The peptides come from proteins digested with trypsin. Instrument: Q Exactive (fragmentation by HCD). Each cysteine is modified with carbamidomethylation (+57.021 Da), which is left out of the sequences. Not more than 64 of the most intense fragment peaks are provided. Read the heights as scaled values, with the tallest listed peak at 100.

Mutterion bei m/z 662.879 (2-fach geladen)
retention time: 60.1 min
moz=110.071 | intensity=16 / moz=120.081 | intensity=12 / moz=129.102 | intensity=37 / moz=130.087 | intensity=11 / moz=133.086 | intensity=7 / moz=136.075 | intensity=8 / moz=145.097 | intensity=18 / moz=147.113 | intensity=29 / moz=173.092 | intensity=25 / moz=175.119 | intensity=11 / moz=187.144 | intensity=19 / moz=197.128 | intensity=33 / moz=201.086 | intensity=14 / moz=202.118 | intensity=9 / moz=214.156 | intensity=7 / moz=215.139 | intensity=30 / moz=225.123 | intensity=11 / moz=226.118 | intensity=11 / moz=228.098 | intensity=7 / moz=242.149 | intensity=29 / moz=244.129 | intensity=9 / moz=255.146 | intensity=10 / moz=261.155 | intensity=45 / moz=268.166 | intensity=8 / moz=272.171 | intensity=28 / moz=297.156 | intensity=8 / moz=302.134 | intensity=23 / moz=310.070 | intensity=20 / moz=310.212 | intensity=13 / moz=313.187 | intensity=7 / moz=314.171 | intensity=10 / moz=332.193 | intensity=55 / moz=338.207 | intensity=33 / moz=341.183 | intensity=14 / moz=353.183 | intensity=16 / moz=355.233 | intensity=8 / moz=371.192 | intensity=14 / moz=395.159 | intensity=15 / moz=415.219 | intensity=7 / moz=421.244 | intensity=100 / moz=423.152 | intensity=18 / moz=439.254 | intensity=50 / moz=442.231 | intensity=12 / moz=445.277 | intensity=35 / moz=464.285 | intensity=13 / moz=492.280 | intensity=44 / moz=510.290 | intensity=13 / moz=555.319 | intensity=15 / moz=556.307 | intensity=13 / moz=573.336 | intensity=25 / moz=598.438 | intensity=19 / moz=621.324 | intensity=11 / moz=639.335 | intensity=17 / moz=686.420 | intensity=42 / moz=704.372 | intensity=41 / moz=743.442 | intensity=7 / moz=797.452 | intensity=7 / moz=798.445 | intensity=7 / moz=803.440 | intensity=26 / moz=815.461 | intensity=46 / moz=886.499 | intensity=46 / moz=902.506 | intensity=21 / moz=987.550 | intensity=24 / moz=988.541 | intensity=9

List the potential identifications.
(pyro)-QLLTAELQIANK [confident]

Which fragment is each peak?
129.10 is y1-H2O, 130.09 is y1-NH3, 145.10 is internal TA-CO, 147.11 is y1, 173.09 is internal TA, 187.14 is internal LT-CO, 197.13 is a2, 201.09 is internal AE, 214.16 is internal LQ-CO, 215.14 is internal LT, 225.12 is b2, 242.15 is internal LQ, 244.13 is y2-NH3, 261.16 is y2, 302.13 is internal TAE, 310.21 is a3, 313.19 is internal QIA, 314.17 is internal AEL, 332.19 is y3, 338.21 is b3, 353.18 is internal ELQ-H2O, 355.23 is internal LQI, 371.19 is internal ELQ, 415.22 is internal LTAE, 421.24 is b4-H2O, 439.25 is b4, 442.23 is internal AELQ, 445.28 is y4, 492.28 is b5-H2O, 510.29 is b5, 556.31 is y5-NH3, 573.34 is y5, 621.32 is b6-H2O, 639.34 is b6, 686.42 is y6, 797.45 is y7-H2O, 815.46 is y7, 886.50 is y8, 987.55 is y9

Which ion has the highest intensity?
That peak, m/z 421.244, is b4-H2O: the first 4 residues (QLLT), charge 1+ after loss of water.